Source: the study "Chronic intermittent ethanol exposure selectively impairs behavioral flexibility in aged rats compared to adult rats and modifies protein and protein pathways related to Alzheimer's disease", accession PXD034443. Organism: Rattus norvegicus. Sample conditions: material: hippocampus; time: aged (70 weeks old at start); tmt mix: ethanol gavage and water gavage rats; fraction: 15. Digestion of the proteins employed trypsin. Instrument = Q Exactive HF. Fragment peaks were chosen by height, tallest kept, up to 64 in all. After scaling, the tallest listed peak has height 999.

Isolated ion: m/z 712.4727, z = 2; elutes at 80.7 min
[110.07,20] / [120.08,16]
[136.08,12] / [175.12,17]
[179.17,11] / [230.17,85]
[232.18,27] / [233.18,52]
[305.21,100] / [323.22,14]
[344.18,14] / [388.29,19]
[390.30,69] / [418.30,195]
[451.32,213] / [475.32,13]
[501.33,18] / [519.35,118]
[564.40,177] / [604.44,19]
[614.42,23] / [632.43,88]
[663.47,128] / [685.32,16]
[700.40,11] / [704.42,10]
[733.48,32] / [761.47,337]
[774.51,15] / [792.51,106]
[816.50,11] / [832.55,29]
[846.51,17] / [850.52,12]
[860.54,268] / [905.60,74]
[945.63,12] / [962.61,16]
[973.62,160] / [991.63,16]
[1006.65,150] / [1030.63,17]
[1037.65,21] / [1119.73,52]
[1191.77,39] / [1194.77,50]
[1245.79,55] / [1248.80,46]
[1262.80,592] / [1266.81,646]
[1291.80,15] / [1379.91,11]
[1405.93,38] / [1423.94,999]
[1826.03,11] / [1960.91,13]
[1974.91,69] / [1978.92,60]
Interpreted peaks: intact tag at 305.21; internal TLE at 344.18; a1 at 390.30; b1 at 418.30; y1 at 451.32; b2-H2O at 501.33; b2 at 519.35; y2 at 564.40; a3 at 604.44; b3-H2O at 614.42; b3 at 632.43; y3 at 663.47; a4 at 733.48; b4 at 761.47; y4-H2O at 774.51; y4 at 792.51; a5 at 832.55; b5 at 860.54; y5 at 905.60; a6 at 945.63; b6 at 973.62; y6 at 1006.65; p at 1423.94
Sequence: (+304.21)-LTLEVLK(+304.21) 99%
Molecular formula: C54[13C]14H120N10[15N]4O17 | Order taken from the database: none